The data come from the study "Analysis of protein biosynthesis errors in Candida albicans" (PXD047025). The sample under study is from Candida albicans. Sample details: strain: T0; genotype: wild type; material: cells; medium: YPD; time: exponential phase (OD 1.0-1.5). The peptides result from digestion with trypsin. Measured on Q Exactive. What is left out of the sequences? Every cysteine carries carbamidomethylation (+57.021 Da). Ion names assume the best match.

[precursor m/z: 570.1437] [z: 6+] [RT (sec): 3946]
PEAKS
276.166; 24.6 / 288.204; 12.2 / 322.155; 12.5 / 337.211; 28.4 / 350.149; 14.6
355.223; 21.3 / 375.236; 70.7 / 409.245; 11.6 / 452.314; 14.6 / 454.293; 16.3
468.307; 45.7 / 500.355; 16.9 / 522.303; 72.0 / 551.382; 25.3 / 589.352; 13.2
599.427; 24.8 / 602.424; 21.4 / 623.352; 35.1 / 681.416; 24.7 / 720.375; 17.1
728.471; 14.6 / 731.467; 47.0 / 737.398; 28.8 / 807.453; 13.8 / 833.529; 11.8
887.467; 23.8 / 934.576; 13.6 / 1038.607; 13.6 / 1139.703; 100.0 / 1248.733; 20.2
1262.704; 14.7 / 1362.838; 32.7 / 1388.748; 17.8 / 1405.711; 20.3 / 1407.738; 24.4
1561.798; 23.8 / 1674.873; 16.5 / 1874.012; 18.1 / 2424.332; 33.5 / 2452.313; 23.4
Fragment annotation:
276.166 y2 +TR
375.236 y3 +V
522.303 y4 +F
623.352 y5 +T
737.398 y6 +N
887.467 b16(2+)
720.375 y6-NH3
1388.748 y12-H2O
First choice: VGVIVHREKHEGGFDLVHIKDALENTFVTR (tentative, 60%); alternatively another sequence or form (tentative, 40%)
Precursor neutral mass: 3414.819 Da